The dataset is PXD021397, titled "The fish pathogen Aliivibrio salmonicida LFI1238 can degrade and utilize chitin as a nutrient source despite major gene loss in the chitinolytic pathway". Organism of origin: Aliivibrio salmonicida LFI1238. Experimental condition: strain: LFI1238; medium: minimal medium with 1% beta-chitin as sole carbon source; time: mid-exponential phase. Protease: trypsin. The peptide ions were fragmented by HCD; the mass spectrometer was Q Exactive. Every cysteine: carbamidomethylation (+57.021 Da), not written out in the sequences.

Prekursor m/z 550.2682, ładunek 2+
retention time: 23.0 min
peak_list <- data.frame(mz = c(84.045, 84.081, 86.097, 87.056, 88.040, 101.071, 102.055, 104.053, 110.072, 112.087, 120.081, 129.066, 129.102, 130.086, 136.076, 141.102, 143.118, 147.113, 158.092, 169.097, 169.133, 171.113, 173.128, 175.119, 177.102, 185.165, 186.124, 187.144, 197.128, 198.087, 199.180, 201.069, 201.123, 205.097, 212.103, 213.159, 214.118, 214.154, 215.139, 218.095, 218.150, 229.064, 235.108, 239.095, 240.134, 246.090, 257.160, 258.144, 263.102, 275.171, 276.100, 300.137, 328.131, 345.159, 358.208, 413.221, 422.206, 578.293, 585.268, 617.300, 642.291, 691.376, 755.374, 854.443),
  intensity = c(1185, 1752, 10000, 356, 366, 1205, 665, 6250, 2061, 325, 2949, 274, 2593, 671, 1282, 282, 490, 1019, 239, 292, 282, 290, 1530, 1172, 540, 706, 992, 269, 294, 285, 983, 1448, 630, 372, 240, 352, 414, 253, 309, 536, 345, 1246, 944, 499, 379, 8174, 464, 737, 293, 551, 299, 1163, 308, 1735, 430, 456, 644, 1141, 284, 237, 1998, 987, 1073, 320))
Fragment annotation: 147.113 is y1, 275.171 is y2, 422.206 is y3, 585.268 is y4, 642.291 is y5, 755.374 is y6, 854.443 is y7, 246.090 is b2, 345.159 is b3, 129.102 is y1-H2O, 130.086 is y1-NH3, 257.160 is y2-H2O, 258.144 is y2-NH3, 358.208 is y3-CH4SO, 578.293 is y5-CH4SO, 691.376 is y6-CH4SO, 229.064 is b2-NH3, 328.131 is b3-NH3, 218.095 is a2, 143.118 is LG-CO internal, 171.113 is LG internal, 185.165 is VL-CO internal, 186.124 is NV-CO internal, 213.159 is VL internal, 214.118 is NV internal, 276.100 is M(ox)Q internal, 84.045 is Q-NH3 immonium, 84.081 is K-NH3 immonium, 86.097 is L/I immonium, 87.056 is N immonium, 101.071 is Q immonium, 104.053 is M immonium, 136.076 is Y immonium
Call: MNVLGYM(ox)QK, almost certain, 99%
Mods: oxidation on M7 | Formula: C47H78N12O14S2 | Theoretical neutral mass: 1098.5202 Da | Mass error: +1.5 ppm | Backbone bonds with an ion: 7 of 8 | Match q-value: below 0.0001 | From protein: PTS system permease for N-acetylglucosamine and glucose (nagE, B6ERZ1) | Location: 1-9 | Neutral mass: 1098.522 Da | Residues whose order the peaks leave open: M1-N2